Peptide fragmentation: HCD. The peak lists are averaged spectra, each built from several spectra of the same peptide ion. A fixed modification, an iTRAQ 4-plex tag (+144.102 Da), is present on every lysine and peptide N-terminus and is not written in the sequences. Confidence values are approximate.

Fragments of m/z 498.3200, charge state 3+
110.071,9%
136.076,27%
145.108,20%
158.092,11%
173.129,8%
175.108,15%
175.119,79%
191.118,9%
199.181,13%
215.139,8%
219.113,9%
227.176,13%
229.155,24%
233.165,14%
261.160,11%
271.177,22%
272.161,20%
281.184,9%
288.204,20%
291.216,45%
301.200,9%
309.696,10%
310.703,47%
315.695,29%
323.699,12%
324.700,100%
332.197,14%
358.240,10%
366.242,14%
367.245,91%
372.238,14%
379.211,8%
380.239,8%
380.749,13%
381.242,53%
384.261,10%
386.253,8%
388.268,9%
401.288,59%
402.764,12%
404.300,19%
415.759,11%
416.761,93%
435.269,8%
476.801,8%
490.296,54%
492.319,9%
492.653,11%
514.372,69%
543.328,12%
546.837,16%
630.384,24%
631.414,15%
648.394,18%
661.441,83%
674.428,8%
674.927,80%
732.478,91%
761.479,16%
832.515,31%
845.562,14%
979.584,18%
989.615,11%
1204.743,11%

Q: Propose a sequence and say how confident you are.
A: SKGSIAFIILR
Reliability: 0.99

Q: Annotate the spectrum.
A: whole tag = 145.108; y1-NH3+ = 158.092; y1+ = 175.119; int. AF-CO = 191.118; int. II-CO = 199.181; int. AF = 219.113; int. II = 227.176; int. FI-CO = 233.165; int. FI = 261.160; y2-NH3+ = 271.177; int. SIA = 272.161; b3++ = 281.184; y2+ = 288.204; b4-H2O++ = 315.695; b4++ = 324.700; int. IAF = 332.197; b5-H2O++ = 372.238; b5++ = 381.242; y3-NH3+ = 384.261; y3+ = 401.288; b6++ = 416.761; b7++ = 490.296; precursor-H2O+++ = 492.319; precursor-H2O+++ iso1 = 492.653; y4+ = 514.372; b8++ = 546.837; b4-H2O+ = 630.384; y10++ = 631.414; b4+ = 648.394; y5+ = 661.441; y6+ = 732.478; b5+ = 761.479; b6+ = 832.515; y7+ = 845.562; b7+ = 979.584; y9+ = 989.615

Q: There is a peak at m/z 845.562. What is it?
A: m/z 845.562 = y7+; the last 7 residues (IAFIILR), charge 1+.